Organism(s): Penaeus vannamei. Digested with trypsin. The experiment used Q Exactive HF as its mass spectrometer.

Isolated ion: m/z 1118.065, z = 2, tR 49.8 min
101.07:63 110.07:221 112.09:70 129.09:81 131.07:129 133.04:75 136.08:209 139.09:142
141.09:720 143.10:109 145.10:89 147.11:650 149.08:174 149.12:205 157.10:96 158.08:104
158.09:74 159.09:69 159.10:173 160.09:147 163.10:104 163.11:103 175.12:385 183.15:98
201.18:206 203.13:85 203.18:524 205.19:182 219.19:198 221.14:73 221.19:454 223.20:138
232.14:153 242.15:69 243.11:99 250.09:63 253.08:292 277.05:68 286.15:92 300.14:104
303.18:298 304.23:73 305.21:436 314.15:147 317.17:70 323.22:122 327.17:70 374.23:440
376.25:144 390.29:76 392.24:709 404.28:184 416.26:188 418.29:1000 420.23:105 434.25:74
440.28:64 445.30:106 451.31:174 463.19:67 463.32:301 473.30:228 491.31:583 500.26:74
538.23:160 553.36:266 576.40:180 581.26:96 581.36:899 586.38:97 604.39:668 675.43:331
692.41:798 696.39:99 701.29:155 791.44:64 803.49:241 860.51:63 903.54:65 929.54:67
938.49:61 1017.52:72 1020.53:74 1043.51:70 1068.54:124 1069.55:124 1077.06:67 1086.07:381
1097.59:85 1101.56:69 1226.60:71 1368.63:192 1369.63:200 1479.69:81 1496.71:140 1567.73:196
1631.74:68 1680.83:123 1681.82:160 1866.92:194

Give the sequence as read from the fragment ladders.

A neutral mass of 2234.115 Da follows from the precursor at m/z 1118.065 with charge 2+.

y ions in order from the C-terminus, measured from water plus a proton (19.018):
y1 175.12: +156.10 = R
y2 232.14: +57.02 = G
y3 303.18: +71.04 = A
y4 416.26: +113.08 = L/I
y6 692.41: +276.15 = a gap that may be L/I + Y (this step gives no order)
y? 1068.54: +376.13 = an unassigned stretch
y? 1631.74: +563.20 = an unassigned stretch
Delta (MH+ - last y): 603.38 = a gap that may be L/I + W, after taking off the terminal +304.21 (this step gives no order)

b ladder as read from the N-terminus, with a proton (1.007) as the base:
b1 392.24: +391.23 = S with the terminal +304.21
b2 491.31: +99.07 = V
b3 604.39: +113.08 = L/I
b4 675.43: +71.04 = A
b5 803.49: +128.06 = Q
b6 860.51: +57.02 = G
b7 1020.53: +160.02 = C(+57.02)

Given the precursor mass, the b ion at 1020.53 and the y ion at 1068.54 break bonds that are 147.06 apart: M(+15.99)

From these steps alone: [+304.2054]-SVLAQGC[+57.0215]M[+15.9949]{376.13}{276.15}LAGR. Read L as L or I.

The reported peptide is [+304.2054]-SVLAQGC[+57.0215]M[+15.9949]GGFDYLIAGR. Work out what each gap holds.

376.13 Da is GGFD, whose residues add up to 376.138.
276.15 Da is YL, whose residues add up to 276.147.
Calculated mass 2234.113 Da; observed 2234.115 Da.

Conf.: high, 99%
Fragment matches: y6 at 692.41, b1 at 392.24, b3 at 604.39, b2 at 491.31, y1 at 175.12, b4 at 675.43, a2 at 463.32, y3 at 303.18, b5 at 803.49, b2-H2O at 473.30, immonium Y at 136.08, y13-CH4SO iso1 at 1369.63, y15-CH4SO at 1567.73, y13-CH4SO at 1368.63, y4 at 416.26, a3 at 576.40, y2 at 232.14, y10 at 1068.54, b3-H2O at 586.38, y3-NH3 at 286.15, immonium C(cam) at 133.04, y1-NH3 at 158.09, b7 at 1020.53, immonium R-NH3 at 112.09, internal-IAG at 242.15, y15 at 1631.74, b6 at 860.51, immonium Q at 101.07